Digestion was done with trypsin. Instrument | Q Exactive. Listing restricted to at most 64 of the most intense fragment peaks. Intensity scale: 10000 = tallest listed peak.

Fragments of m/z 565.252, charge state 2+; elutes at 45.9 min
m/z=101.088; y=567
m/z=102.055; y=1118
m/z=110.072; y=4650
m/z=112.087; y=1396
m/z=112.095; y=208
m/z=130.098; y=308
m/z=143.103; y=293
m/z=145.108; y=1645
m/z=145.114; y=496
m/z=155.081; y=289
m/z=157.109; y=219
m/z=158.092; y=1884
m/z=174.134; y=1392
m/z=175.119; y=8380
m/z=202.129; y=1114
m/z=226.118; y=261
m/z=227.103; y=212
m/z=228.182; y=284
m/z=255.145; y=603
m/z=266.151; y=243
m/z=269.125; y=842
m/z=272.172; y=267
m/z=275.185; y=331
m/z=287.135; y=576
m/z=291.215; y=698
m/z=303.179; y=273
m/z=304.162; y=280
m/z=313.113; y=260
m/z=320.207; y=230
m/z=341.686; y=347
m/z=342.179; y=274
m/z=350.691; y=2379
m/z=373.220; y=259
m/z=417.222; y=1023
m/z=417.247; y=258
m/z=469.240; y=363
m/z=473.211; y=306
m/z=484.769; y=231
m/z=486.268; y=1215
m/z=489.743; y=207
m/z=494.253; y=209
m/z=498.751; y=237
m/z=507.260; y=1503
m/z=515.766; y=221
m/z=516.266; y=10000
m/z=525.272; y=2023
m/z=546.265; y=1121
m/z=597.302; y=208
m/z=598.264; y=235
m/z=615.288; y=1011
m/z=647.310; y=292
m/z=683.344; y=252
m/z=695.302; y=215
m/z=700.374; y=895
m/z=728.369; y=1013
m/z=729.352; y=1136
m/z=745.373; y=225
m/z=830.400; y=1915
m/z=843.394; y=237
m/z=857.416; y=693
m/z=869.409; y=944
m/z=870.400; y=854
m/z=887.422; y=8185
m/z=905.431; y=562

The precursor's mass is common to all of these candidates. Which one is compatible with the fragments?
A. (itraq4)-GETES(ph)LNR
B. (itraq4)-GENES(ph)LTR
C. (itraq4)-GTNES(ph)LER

(C)
In terms of matched b and y ions, the counts are 2 for A, 2 for B and 7 for C.

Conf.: firm, 99%
Annotated peaks: 175.119 -> y1 | 304.162 -> y2 | 417.247 -> y3 | 202.129 -> b1 | 303.179 -> b2 | 417.222 -> b3 | 546.265 -> b4 | 157.109 -> y1-H2O | 158.092 -> y1-NH3 | 287.135 -> y2-NH3 | 486.268 -> y4-H3PO4 | 729.352 -> y6-H3PO4 | 830.400 -> y7-H3PO4 | 615.288 -> b5-H3PO4 | 728.369 -> b6-H3PO4 | 857.416 -> b7-H3PO4 | 174.134 -> a1 | 275.185 -> a2 | 516.266 -> prec-H3PO4++ | 102.055 -> imm. E | 112.087 -> imm. R-NH3 | 145.108 -> whole tag